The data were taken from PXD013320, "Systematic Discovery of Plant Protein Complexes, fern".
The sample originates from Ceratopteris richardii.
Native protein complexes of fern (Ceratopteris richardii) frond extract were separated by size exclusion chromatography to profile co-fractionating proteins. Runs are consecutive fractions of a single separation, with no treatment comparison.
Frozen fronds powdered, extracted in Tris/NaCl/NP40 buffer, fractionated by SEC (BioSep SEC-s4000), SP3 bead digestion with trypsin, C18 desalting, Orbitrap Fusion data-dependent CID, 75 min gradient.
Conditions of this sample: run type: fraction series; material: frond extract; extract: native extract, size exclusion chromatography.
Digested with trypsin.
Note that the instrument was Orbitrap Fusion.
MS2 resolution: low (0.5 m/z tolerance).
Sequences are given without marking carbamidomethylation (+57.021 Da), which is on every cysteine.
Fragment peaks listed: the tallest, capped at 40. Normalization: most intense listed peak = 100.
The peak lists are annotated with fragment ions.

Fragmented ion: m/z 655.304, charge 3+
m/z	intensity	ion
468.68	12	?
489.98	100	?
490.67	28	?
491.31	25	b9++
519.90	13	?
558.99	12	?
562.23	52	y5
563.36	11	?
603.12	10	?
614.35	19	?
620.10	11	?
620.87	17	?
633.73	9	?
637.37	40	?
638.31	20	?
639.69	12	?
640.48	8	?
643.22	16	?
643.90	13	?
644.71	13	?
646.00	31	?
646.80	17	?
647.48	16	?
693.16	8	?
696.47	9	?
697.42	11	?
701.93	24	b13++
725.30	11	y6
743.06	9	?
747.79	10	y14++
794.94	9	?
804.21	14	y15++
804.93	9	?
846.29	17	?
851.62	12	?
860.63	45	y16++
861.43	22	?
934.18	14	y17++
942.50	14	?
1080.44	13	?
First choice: PFIISHNGDSGNYPGCTK
Est. probability: 90%
Molecular formula: C85H126N24O28S
Intensity explained: 26%
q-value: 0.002
Taxon: Ceratopteris richardii
Order taken from the database: S5-D9, S10-N12, P14-K18